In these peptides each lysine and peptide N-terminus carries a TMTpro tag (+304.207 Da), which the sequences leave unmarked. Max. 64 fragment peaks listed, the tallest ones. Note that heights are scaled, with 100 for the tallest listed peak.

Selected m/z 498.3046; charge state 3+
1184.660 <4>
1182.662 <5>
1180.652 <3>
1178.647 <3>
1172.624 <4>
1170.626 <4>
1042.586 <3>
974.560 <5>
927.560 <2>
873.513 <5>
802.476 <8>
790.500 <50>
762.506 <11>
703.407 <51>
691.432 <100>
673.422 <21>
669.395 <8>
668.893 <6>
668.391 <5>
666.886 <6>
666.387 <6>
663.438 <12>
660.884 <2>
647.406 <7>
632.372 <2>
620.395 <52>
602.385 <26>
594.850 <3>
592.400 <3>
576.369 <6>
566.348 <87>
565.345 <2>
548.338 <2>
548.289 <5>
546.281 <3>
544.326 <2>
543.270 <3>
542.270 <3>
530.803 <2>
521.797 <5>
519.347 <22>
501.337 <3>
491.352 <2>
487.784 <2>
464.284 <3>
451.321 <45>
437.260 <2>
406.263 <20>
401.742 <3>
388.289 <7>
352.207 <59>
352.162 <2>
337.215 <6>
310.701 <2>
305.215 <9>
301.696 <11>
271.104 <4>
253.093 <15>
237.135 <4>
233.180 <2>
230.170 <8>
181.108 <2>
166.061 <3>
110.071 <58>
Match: TLTAVHDK [0.99]
Formula: C54[13C]14H115N13[15N]4O19
Matched intensity: 83%
Bond coverage: 7 of 7
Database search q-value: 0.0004
What each peak is: 451.321 is y1, 566.348 is y2, 703.407 is y3, 352.207 is y3^2+, 802.476 is y4, 401.742 is y4^2+, 873.513 is y5, 437.260 is y5^2+, 974.560 is y6, 487.784 is y6^2+, 544.326 is y7^2+, 406.263 is b1, 519.347 is b2, 620.395 is b3, 691.432 is b4, 790.500 is b5, 927.560 is b6, 464.284 is b6^2+, 1042.586 is b7, 521.797 is b7^2+, 548.338 is y2-18, 501.337 is b2-18, 602.385 is b3-18, 673.422 is b4-18, 491.352 is a2, 592.400 is a3, 663.438 is a4, 762.506 is a5, 237.135 is int. VH, 253.093 is int. HD, 352.162 is int. VHD, 110.071 is imm(H), 305.215 is whole tag

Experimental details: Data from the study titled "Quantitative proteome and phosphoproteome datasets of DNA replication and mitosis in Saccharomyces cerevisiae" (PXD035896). Sample species: Saccharomyces cerevisiae. The sample: strain: W303; material: cells; genotype: wild type; medium: YEPD (yeast extract, peptone, glucose); method: TMT isobaric labelling. Digest: trypsin. Note that fragmentation was by HCD.